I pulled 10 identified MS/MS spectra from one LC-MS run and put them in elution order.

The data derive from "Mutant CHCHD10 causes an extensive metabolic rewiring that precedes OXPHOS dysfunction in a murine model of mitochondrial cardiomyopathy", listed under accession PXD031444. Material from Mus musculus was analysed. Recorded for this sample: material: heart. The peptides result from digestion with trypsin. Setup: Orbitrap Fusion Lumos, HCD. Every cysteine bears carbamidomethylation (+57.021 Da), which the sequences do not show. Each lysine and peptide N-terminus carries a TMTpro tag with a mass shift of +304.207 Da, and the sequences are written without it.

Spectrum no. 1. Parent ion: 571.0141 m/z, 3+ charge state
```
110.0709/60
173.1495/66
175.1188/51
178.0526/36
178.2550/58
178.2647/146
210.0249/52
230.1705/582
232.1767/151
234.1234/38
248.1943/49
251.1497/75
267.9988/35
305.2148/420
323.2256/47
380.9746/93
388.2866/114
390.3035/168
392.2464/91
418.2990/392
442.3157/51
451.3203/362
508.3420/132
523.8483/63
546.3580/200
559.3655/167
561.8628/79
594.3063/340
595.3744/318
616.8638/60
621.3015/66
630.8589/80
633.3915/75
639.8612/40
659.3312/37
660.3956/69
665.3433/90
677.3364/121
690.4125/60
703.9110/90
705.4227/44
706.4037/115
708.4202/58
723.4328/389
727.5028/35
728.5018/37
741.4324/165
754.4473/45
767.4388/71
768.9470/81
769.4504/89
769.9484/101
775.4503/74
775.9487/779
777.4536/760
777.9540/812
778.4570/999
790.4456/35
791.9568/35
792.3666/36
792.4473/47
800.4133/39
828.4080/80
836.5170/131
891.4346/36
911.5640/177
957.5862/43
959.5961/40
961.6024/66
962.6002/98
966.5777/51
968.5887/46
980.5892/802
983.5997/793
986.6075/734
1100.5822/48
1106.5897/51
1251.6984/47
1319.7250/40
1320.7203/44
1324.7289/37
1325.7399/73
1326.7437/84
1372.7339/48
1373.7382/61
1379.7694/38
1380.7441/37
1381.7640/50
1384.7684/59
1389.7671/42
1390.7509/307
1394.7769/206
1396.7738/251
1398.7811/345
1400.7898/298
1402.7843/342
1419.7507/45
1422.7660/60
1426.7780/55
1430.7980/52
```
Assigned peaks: y1 +K at 451.3203 | y2^2 +K at 442.3157 | y3^2 +Y at 523.8483 | y4^2 +A at 559.3655 | y6^2 +SD at 660.3956 | b1 +S at 392.2464 | b3 +SD at 594.3063 | b4 +A at 665.3433 | b5 +Y at 828.4080 | b6^2 +K at 630.8589 | a5 at 800.4133 | intact tag at 305.2148
Leading candidate: SSDAYKK
Probability: 0.90
Precursor mass error: +4.1 ppm
Cleavages seen: 5 of 6

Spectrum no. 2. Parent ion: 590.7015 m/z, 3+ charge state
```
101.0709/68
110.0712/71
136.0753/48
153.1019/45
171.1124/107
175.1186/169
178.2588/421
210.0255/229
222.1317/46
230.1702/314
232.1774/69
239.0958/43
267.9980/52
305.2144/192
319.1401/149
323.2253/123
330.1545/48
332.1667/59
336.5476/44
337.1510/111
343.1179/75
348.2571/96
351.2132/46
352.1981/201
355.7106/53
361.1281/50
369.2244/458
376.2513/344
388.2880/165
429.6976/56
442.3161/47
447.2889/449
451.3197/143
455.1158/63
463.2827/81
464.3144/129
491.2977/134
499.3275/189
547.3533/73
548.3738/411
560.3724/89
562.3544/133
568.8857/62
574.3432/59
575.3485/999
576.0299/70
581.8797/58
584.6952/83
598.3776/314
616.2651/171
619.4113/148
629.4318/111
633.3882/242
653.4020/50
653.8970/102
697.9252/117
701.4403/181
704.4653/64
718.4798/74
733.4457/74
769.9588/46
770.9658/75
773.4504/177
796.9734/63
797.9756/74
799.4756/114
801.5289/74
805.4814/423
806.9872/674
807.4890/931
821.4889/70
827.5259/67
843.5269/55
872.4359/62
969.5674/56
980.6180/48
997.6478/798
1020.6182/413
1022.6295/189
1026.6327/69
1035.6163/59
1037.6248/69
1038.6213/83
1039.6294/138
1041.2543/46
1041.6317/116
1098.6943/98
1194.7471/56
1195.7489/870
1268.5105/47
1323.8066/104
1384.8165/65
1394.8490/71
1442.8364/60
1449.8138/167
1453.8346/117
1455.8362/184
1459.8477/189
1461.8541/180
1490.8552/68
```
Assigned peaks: y1 +R at 175.1186 | y3 +PP at 369.2244 | y4 +K at 801.5289 | y6 +PV at 997.6478 | y6^2 at 499.3275 | y7 +T at 1098.6943 | y8 +P at 1195.7489 | y8^2 at 598.3776 | y9 +Q at 1323.8066 | y10 +A at 1394.8490 | y10^2 at 697.9252 | b1 +A at 376.2513 | b2 +A at 447.2889 | b3 +Q at 575.3485 | b5 +PT at 773.4504 | b7 +PV at 969.5674 | b8^2 +K at 701.4403 | y3-H2O at 351.2132 | y3-NH3 at 352.1981 | y6-NH3 at 980.6180 | y9-H2O^2 at 653.4020 | y9-NH3^2 at 653.8970 | a1 at 348.2571 | a3 at 547.3533 | p-H2O^3 at 584.6952 | internal PVK at 629.4318 | internal PTPVK at 827.5259 | immonium Q at 101.0709 | intact tag at 305.2144
Leading candidate: AAQPTPVKPPR
Probability: 0.99
Precursor mass error: +1.0 ppm
Cleavages seen: 8 of 10

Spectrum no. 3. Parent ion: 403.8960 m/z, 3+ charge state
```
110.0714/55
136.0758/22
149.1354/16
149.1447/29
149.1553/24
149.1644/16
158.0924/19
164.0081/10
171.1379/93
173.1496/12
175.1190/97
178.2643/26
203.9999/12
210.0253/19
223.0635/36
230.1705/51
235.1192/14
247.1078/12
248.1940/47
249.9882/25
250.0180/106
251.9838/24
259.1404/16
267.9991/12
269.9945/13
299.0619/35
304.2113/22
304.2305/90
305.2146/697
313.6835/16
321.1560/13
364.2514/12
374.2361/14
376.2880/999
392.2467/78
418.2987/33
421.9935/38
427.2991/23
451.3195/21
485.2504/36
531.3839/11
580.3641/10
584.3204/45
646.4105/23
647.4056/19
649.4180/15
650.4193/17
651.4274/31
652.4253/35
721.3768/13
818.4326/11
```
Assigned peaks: y1 +R at 175.1190 | y3 +FY at 485.2504 | y4 +V at 584.3204 | y5 +H at 721.3768 | y6 +P at 818.4326 | b1 +S at 392.2467 | b3^2 +PH at 313.6835 | y1-NH3 at 158.0924 | y2-NH3 at 321.1560 | a1 at 364.2514 | immonium H at 110.0714 | immonium Y at 136.0758 | intact tag at 305.2146
Leading candidate: SPHVFYR
Probability: 0.90
Precursor mass error: +2.9 ppm
Cleavages seen: 5 of 6

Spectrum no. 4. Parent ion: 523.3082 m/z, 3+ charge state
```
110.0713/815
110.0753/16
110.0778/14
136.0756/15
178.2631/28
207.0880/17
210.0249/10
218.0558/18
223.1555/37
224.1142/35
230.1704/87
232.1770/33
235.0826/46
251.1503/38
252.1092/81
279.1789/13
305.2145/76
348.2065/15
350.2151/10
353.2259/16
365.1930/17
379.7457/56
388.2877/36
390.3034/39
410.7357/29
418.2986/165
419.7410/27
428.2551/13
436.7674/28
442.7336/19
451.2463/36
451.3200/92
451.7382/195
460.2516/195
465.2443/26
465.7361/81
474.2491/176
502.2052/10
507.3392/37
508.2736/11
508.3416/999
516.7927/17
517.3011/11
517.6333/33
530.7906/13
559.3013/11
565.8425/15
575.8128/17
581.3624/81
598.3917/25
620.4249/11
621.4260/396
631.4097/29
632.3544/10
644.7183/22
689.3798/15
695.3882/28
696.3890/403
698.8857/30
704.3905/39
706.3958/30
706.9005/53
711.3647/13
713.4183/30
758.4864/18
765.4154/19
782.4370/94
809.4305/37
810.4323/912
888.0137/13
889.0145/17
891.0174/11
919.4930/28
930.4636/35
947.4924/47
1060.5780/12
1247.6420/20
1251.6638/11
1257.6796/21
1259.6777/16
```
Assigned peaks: y1 +K at 451.3200 | y2 +G at 508.3416 | y3 +L at 621.4260 | y4 +H at 758.4864 | y4^2 at 379.7457 | y5^2 +N at 436.7674 | y7^2 +YD at 575.8128 | b1 +L at 418.2986 | b2 +Y at 581.3624 | b3 +D at 696.3890 | b4 +N at 810.4323 | b5 +H at 947.4924 | b5^2 at 474.2491 | b6 +L at 1060.5780 | b6^2 at 530.7906 | b7^2 +G at 559.3013 | y5-NH3^2 at 428.2551 | b5-NH3 at 930.4636 | b5-H2O^2 at 465.2443 | b5-NH3^2 at 465.7361 | a1 at 390.3034 | a4 at 782.4370 | a5 at 919.4930 | p-H2O^3 at 517.3011 | p-NH3^3 at 517.6333 | internal HL-CO at 223.1555 | internal NH-CO at 224.1142 | internal HL at 251.1503 | internal NH at 252.1092 | internal NHL at 365.1930 | immonium H at 110.0713 | immonium Y at 136.0756 | intact tag at 305.2145
Leading candidate: LYDNHLGK
Probability: 0.99
Precursor mass error: +0.8 ppm
Cleavages seen: 7 of 7

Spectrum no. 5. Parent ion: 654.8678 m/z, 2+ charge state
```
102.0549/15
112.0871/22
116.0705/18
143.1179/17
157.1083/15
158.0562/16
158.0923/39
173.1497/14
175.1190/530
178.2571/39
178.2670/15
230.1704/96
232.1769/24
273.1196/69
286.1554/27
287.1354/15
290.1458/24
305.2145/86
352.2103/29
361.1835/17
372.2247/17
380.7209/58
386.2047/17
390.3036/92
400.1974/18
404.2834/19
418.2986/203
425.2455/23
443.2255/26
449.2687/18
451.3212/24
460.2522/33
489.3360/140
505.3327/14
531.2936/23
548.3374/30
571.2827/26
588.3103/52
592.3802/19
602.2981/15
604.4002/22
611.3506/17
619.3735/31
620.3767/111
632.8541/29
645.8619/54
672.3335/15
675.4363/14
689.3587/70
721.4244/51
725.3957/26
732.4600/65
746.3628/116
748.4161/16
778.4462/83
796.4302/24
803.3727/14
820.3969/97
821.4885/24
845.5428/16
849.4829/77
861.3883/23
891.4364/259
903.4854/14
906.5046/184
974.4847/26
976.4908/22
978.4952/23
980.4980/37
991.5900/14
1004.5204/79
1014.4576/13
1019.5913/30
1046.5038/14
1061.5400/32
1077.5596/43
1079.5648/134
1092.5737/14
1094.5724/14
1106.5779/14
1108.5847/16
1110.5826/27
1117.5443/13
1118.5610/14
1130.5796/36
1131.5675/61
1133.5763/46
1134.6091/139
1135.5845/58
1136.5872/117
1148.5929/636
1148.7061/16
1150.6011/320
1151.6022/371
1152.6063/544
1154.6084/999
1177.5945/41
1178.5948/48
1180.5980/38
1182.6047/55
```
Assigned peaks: y1 +R at 175.1190 | y2 +D at 290.1458 | y4 +GI at 460.2522 | y5 +A at 531.2936 | y6 +G at 588.3103 | y7 +T at 689.3587 | y8 +M at 820.3969 | y9 +A at 891.4364 | b1 +L at 418.2986 | b2 +A at 489.3360 | b3 +M at 620.3767 | b4 +T at 721.4244 | b5 +G at 778.4462 | b6 +A at 849.4829 | b7 +G at 906.5046 | b8 +I at 1019.5913 | b9 +D at 1134.6091 | y1-H2O at 157.1083 | y1-NH3 at 158.0923 | y2-NH3 at 273.1196 | y3-NH3 at 386.2047 | y4-NH3 at 443.2255 | y6-NH3 at 571.2827 | y7-NH3 at 672.3335 | y8-NH3 at 803.3727 | a1 at 390.3036 | a3 at 592.3802 | a6 at 821.4885 | a8 at 991.5900 | p-H2O^2 at 645.8619 | internal TGAG at 287.1354 | immonium R-NH3 at 112.0871 | intact tag at 305.2145
Leading candidate: LAMTGAGIDR
Probability: 0.99
Precursor mass error: +1.4 ppm
Cleavages seen: 9 of 9

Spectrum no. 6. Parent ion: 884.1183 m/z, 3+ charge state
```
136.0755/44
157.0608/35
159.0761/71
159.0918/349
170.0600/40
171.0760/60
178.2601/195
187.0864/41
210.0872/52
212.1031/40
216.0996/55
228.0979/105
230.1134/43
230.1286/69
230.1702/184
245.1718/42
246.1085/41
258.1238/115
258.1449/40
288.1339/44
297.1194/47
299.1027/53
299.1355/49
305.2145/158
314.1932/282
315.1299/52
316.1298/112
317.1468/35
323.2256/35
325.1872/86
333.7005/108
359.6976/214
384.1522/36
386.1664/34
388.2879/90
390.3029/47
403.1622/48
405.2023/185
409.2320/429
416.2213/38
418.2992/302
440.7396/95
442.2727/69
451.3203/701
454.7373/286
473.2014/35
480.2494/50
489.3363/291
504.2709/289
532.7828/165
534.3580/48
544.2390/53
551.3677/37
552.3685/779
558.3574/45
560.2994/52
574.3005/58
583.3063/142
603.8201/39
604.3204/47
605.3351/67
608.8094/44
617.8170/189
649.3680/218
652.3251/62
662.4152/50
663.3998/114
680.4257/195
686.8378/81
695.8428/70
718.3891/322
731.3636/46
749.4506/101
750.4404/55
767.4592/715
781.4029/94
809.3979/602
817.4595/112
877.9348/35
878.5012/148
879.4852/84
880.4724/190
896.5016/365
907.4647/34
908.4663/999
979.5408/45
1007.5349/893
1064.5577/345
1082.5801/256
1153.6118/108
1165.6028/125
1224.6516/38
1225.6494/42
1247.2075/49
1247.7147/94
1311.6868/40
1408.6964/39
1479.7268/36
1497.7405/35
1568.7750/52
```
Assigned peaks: y1 +K at 451.3203 | y2 +T at 552.3685 | y3 +Q at 680.4257 | y4 +S at 767.4592 | y5 +E at 896.5016 | y6 +W at 1082.5801 | y7 +A at 1153.6118 | y8 +A at 1224.6516 | y9 +S at 1311.6868 | b1 +L at 418.2992 | b2 +A at 489.3363 | b3 +C at 649.3680 | b4 +C at 809.3979 | b5 +V at 908.4663 | b6 +V at 1007.5349 | b7 +G at 1064.5577 | b8 +T at 1165.6028 | b12 at 1497.7405 | b13 +A at 1568.7750 | y2-H2O at 534.3580 | y3-H2O at 662.4152 | y3-NH3 at 663.3998 | y4-H2O at 749.4506 | y8-H2O^2 at 603.8201 | y8-NH3^2 at 604.3204 | b11-H2O at 1408.6964 | b12-H2O at 1479.7268 | a1 at 390.3029 | a4 at 781.4029 | a5 at 880.4724 | a6 at 979.5408 | internal GT at 159.0761 | internal QT-H2O at 212.1031 | internal SQ at 216.0996 | internal GTS-H2O at 228.0979 | internal QT at 230.1134 | internal AW-CO at 230.1286 | internal GTS at 246.1085 | internal AW at 258.1238 | internal VGT at 258.1449 | internal WE-CO at 288.1339 | internal SQT-H2O at 299.1355 | internal WE at 316.1298 | internal SQT at 317.1468 | internal WES at 403.1622 | immonium W at 159.0918 | intact tag at 305.2145 | y8 iso1 at 1225.6494
Leading candidate: LACCVVGTSSSAAWESQTK
Probability: 0.99
Precursor mass error: -2.1 ppm
Cleavages seen: 17 of 18

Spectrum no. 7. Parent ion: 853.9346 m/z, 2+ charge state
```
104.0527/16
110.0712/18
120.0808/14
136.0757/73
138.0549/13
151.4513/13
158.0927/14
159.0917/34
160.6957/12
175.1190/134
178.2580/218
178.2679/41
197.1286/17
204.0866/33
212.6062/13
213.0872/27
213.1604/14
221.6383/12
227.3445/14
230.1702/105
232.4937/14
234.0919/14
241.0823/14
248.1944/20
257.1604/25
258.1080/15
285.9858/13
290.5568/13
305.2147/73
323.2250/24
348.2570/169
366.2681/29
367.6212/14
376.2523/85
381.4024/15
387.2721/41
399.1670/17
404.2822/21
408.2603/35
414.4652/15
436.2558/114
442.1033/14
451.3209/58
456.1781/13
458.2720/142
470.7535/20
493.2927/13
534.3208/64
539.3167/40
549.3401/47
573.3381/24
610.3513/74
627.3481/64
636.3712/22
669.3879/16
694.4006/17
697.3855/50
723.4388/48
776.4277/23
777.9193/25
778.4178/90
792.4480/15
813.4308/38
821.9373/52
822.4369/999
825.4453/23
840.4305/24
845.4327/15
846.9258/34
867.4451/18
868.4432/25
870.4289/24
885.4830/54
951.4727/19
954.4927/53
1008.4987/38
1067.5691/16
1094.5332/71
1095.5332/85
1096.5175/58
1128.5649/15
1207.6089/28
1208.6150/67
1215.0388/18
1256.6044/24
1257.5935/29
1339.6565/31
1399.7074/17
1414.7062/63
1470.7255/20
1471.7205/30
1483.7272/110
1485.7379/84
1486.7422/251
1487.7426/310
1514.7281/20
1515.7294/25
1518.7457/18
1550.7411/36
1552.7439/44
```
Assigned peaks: y1 +R at 175.1190 | y3 +LV at 387.2721 | y5 +GE at 573.3381 | y7 +YM at 867.4451 | b1 +M at 436.2558 | b2 +I at 549.3401 | b3 +S at 636.3712 | b5 +GM(+15.99) at 840.4305 | y1-NH3 at 158.0927 | y2-NH3 at 257.1604 | y10-CH4SO at 1094.5332 | y11-CH4SO at 1207.6089 | b5-CH4SO at 776.4277 | b9-CH4SO at 1256.6044 | b11-H2O at 1514.7281 | a1 at 408.2603 | p-CH4SO^2 at 821.9373 | immonium M at 104.0527 | immonium Y at 136.0757 | intact tag at 305.2147 | y10-CH4SO iso1 at 1095.5332 | b11-H2O iso1 at 1515.7294
Leading candidate: MISGM(+15.99)YMGELVR
Probability: 0.90
Precursor mass error: +1.2 ppm
Cleavages seen: 7 of 11

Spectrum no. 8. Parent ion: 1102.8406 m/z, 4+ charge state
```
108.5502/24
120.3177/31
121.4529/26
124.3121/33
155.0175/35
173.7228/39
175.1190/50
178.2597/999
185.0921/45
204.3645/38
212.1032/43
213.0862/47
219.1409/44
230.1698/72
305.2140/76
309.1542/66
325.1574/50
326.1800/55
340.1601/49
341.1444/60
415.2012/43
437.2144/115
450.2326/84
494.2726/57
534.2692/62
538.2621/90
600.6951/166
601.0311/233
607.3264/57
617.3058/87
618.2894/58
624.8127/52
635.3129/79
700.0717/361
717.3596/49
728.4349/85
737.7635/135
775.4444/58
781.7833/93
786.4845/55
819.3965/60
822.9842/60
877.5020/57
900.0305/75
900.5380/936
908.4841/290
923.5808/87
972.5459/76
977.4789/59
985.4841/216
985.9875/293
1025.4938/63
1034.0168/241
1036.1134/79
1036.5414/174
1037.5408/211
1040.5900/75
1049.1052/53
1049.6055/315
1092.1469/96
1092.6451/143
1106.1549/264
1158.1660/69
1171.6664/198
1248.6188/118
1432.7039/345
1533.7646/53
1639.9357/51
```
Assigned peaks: y1 +R at 175.1190 | y4 +STS at 450.2326 | y8 at 908.4841 | y9 +Q at 1036.5414 | y11 +PD at 1248.6188 | y11^2 at 624.8127 | y13 +PS at 1432.7039 | y14 +T at 1533.7646 | y18^2 at 985.4841 | y19^2 +P at 1034.0168 | b3 +AKD at 923.5808 | b6^2 +KES at 786.4845 | b8^2 +LD at 900.5380 | b8^3 at 600.6951 | b11^2 +PSN at 1049.6055 | b11^3 at 700.0717 | b12^2 +L at 1106.1549 | b12^3 at 737.7635 | b13^2 +M at 1171.6664 | y19-NH3^2 at 1025.4938 | b11-H2O^2 at 1040.5900 | internal PS at 185.0921 | internal PN at 212.1032 | internal DP at 213.0862 | internal PPN at 309.1542 | internal PNQ at 340.1601 | internal PDQ at 341.1444 | internal PPNQ at 437.2144 | internal PPPNQ at 534.2692 | internal PPNQT at 538.2621 | internal PPPNQT at 635.3129 | intact tag at 305.2140 | b8^3 iso1 at 601.0311 | y18^2 iso1 at 985.9875 | y9 iso1 at 1037.5408
Leading candidate: AKDKESLDPSNLMPPPNQTPSPDQPFTLSTSR
Probability: 0.90
Precursor mass error: +3.0 ppm
Cleavages seen: 14 of 31

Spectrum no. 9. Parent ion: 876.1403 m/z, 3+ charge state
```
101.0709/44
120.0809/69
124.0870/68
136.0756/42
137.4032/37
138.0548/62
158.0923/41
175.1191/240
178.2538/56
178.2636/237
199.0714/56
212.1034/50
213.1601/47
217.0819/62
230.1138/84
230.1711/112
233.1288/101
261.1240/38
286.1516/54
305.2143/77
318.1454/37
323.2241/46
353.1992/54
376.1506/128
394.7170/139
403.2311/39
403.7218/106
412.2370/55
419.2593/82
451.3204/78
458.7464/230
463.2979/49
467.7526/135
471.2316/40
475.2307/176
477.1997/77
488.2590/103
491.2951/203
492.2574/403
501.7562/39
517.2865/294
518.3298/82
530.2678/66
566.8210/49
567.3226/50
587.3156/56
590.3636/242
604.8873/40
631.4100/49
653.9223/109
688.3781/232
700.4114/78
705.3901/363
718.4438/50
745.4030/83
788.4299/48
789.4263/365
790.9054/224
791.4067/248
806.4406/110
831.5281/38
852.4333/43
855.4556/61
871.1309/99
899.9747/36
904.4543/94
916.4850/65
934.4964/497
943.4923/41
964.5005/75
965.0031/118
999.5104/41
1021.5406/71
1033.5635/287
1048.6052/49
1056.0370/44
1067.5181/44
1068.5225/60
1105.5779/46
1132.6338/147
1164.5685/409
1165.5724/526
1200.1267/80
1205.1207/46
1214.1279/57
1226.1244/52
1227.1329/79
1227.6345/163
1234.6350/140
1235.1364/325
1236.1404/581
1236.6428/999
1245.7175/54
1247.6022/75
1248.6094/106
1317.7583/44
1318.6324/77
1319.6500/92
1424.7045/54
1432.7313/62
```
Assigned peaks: y1 +R at 175.1191 | y4 +GQQ at 488.2590 | y6 +LV at 700.4114 | y8 +NE at 943.4923 | b1 +N at 419.2593 | b2 +V at 518.3298 | b3 +L at 631.4100 | b4 +S at 718.4438 | b5 +L at 831.5281 | y1-NH3 at 158.0923 | y2-NH3 at 286.1516 | y4-NH3 at 471.2316 | immonium Q at 101.0709 | immonium F at 120.0809 | intact tag at 305.2143
Leading candidate: NVLSLTDRGEFFNELVGQQR
Probability: 0.90
Precursor mass error: +5.9 ppm
Cleavages seen: 9 of 19
Probably co-isolated: WVDTQVVLAM(+15.99)PYDTPVPGYR (3+), giving y4 at 492.2574 | b2 at 590.3636 | y6 at 688.3781 | b3 at 705.3901 | y7 at 789.4263 | b4 at 806.4406 | y8 at 904.4543 | b5 at 934.4964 | b6 at 1033.5635 | y9 at 1067.5181 | b7 at 1132.6338 | y10 at 1164.5685 | b8 at 1245.7175

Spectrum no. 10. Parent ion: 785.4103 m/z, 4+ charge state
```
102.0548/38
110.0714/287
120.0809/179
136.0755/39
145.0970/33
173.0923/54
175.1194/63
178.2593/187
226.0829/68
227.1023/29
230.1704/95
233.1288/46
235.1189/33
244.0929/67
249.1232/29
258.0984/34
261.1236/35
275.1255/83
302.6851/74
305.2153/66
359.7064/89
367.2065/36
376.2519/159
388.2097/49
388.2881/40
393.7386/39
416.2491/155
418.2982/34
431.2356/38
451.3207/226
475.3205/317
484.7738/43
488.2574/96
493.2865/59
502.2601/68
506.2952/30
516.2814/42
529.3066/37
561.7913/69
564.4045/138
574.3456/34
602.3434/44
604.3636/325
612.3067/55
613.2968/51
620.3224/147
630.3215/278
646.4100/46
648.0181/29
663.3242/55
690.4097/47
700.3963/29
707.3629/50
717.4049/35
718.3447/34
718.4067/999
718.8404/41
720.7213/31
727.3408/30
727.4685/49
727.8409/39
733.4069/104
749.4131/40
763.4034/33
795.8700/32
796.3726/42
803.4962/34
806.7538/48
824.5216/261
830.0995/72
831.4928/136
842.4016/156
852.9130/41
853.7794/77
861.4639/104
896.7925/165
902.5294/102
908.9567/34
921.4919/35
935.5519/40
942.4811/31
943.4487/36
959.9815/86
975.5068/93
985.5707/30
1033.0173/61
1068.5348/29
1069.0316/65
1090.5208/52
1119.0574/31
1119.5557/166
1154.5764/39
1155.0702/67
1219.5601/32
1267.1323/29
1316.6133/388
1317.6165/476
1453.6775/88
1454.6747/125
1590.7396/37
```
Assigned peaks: y1 +R at 175.1194 | y4 +PTE at 502.2601 | y5 +Q at 630.3215 | y7 +PD at 842.4016 | y8 +T at 943.4487 | y9 +F at 1090.5208 | y10 +E at 1219.5601 | y11 +P at 1316.6133 | y12 +H at 1453.6775 | y12^2 at 727.3408 | y13 +H at 1590.7396 | y13^2 at 795.8700 | y15^2 +IL at 908.9567 | y17^2 +FT at 1033.0173 | y18^2 +A at 1068.5348 | y19^2 +T at 1119.0574 | y20^2 +A at 1154.5764 | b1 +A at 376.2519 | b2 +V at 475.3205 | b3 +E at 604.3636 | b4 +N at 718.4067 | b5 +L at 831.4928 | b6 +A at 902.5294 | y5-H2O at 612.3067 | y5-NH3 at 613.2968 | b4-H2O at 700.3963 | b7-H2O at 985.5707 | a4 at 690.4097 | a5 at 803.4962 | internal AT-CO at 145.0970 | internal AT at 173.0923 | internal EN-H2O at 226.0829 | internal PE at 227.1023 | internal HP at 235.1189 | internal EN at 244.0929 | internal FT at 249.1232 | internal HH at 275.1255 | internal LHH at 388.2097 | immonium E at 102.0548 | immonium H at 110.0714 | immonium F at 120.0809 | intact tag at 305.2153 | y12^2 iso1 at 727.8409 | y13^2 iso1 at 796.3726 | y18^2 iso1 at 1069.0316 | y20^2 iso1 at 1155.0702 | y11 iso1 at 1317.6165 | y12 iso1 at 1454.6747
Leading candidate: AVENLATAFTILHHPEFTPDQPTER
Probability: 0.99
Precursor mass error: +0.5 ppm
Cleavages seen: 19 of 24